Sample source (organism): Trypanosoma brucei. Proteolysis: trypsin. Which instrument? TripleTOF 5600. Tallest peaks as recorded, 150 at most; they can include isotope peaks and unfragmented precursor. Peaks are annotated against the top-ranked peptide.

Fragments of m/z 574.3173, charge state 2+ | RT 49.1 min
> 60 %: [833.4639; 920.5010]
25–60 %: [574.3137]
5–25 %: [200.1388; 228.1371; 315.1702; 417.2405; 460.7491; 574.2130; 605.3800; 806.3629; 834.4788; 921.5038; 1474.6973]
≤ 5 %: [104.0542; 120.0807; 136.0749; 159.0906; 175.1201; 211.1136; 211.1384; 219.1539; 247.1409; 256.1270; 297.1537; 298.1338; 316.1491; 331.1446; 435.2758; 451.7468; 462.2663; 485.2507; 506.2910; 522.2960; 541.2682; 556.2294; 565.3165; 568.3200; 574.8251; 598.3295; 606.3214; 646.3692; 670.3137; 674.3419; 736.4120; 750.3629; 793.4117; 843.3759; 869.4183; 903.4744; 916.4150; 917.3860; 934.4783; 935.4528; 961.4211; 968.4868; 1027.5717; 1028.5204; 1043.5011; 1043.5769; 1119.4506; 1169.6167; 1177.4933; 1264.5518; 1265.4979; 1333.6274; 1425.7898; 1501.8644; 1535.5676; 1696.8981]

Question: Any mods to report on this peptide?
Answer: Modifications to report: none.

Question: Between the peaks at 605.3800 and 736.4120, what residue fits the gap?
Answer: That is a gap of 131.0320, so it matches methionine (M) (residue mass 131.0405).

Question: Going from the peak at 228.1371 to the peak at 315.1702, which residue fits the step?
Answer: Spacing 87.0331 -> serine (S), residue mass 87.0320.

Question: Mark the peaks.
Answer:
- y1 +R, 175.1201
- y3 +FL, 435.2758
- y5 +GI, 605.3800
- y6 +M, 736.4120
- y7 +P, 833.4639
- y7(2+), 417.2405
- y8 +S, 920.5010
- y8(2+), 460.7491
- b2 +NL, 228.1371
- b3 +S, 315.1702
- y8-NH3, 903.4744
- y8-H2O(2+), 451.7468
- b2-NH3, 211.1136
- b3-H2O, 297.1537
- b3-NH3, 298.1338
- b8-NH3, 843.3759
- a2, 200.1388
- p-H2O(2+), 565.3165
- p(2+), 574.3137
- immonium M, 104.0542
- immonium F, 120.0807
- p(2+)+i, 574.8251
- y7+i, 834.4788
- y8+i, 921.5038

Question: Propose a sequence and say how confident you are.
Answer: NLSPMGIFLR (99%)

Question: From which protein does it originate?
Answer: Large ribosomal subunit protein mL43 (Tb04.3I12.430, Q583E5), residues 73 to 82.

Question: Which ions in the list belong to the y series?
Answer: y1, y3, y5, y6, y7 and y8.

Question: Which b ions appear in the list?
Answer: b2 and b3.

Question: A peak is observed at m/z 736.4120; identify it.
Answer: The ion at m/z 736.4120 is y6, corresponding to the last 6 residues (MGIFLR), charge 1+.